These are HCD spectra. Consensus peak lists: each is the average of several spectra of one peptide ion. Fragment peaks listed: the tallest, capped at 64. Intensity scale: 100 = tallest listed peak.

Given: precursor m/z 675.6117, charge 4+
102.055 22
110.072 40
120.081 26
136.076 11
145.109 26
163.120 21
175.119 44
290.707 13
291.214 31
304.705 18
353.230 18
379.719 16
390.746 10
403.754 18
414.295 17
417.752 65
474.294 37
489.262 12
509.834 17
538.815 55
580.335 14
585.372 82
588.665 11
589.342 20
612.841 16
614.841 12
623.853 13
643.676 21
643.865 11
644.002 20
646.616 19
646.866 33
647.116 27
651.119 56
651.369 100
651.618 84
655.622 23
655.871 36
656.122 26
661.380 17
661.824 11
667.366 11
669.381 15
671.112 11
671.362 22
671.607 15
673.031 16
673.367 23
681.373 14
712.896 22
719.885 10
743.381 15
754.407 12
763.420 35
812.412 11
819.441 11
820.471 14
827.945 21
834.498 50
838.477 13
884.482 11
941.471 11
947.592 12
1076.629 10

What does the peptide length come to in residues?
Number of residues: 22.

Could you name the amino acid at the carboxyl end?
R, that is, arginine.

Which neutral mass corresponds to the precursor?
It is 2698.418 Da, since (m/z − 1.00728) × 4 gives that value.

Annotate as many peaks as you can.
175.12	y1 +R
585.37	y5
661.82	y11++
812.41	y14++ +TSL
414.30	b2 +(+144.10)-IR
304.71	b4++ +PP
353.23	b5++ +P
834.50	b6 +E
417.75	b6++
474.29	b7++ +L
1076.63	b8 +E
538.82	b8++
589.34	b9++ +T
588.67	b14+++
838.48	y8-H3PO4
612.84	y11-H3PO4++
669.38	y12-H3PO4++
712.90	y13-H3PO4++
763.42	y14-H3PO4++
827.95	y15-H3PO4++
884.48	y16-H3PO4++
580.34	b9-H2O++
623.85	b10-H2O++
651.12	prec-H3PO4++++
671.11	prec-H2O++++
671.36	prec-NH3++++
102.06	imm. E
145.11	whole tag
651.37	prec-H3PO4++++ M+1
651.62	prec-H3PO4++++ M+2
671.61	prec-NH3++++ M+1

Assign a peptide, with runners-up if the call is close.
(+144.10)-IRPPPELETSLTERPSS(+79.97)PSLLR
Match confidence: 0.85
Other contenders: (+144.10)-IRPPPELETSLTERPS(+79.97)SPSLLR (confidence 0.15)

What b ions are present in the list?
b2, b4, b5, b6, b7, b8, b9 and b14.

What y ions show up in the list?
y1, y5, y11 and y14.

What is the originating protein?
Transmembrane protein 237 (Tmem237, Q3V0J1), residues 110 to 131.